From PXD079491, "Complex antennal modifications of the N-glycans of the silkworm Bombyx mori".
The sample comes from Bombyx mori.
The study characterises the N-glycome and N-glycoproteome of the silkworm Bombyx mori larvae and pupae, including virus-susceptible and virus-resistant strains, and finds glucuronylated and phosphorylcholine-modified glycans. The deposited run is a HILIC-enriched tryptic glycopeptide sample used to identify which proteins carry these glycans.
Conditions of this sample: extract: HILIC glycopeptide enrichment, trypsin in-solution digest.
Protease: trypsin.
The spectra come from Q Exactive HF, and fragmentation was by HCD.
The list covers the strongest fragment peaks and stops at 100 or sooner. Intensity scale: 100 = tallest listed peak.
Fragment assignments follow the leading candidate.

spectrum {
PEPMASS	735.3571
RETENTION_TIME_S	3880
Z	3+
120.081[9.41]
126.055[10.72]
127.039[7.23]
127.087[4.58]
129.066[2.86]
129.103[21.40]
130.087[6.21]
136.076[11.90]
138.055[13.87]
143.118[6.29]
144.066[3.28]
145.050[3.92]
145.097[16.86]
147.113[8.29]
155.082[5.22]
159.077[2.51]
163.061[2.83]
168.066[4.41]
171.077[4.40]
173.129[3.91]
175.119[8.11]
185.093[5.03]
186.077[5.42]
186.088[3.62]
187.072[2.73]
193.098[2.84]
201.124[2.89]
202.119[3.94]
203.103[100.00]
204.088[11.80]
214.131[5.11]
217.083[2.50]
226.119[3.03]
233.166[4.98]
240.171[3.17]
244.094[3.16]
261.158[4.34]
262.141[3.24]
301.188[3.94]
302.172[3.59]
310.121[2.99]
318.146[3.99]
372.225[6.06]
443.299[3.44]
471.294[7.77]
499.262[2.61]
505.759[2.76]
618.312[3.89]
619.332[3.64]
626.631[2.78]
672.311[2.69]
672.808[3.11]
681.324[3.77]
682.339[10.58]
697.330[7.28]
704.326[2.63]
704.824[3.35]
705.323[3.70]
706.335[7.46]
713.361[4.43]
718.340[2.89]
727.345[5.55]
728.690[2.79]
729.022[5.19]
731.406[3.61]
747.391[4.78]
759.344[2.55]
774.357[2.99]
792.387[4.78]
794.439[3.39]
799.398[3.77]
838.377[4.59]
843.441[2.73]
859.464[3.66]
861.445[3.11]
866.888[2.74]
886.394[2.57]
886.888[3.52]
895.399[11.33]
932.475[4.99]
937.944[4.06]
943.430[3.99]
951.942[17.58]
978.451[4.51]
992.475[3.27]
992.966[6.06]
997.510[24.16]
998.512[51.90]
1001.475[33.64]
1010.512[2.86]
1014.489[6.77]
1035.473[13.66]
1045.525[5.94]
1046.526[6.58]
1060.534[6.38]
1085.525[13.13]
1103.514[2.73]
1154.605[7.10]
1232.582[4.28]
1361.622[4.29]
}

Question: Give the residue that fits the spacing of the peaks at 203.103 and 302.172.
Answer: The residue matching the gap of 99.069 is valine (V), residue mass 99.068.

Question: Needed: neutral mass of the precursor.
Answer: 2203.049 Da; that is (m/z − 1.00728) times 3.

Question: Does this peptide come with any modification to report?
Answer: No, none.

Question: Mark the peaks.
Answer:
* 203.103 = y2 +PS
* 302.172 = y3 +V
* 214.131 = b2 +RG
* 619.332 = b6
* 747.391 = b7 +Q
* 932.475 = b10 +GGA
* 1060.534 = b11 +Q
* 1232.582 = b13 +GD
* 1361.622 = b14 +E
* 838.377 = b17^2 +GQE
* 866.888 = b18^2 +G
* 895.399 = b19^2 +G
* 951.942 = b20^2 +I
* 1001.475 = b21^2 +V
* 185.093 = y2-H2O
* 672.311 = b14-H2O^2
* 672.808 = b14-NH3^2
* 886.394 = b19-H2O^2
* 886.888 = b19-NH3^2
* 943.430 = b20-NH3^2
* 992.475 = b21-H2O^2
* 992.966 = b21-NH3^2
* 186.088 = internal-GGA
* 244.094 = internal-EGG

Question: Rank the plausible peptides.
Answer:
1. RGPPPNQGGAQGDEGQEGGIVPS	99%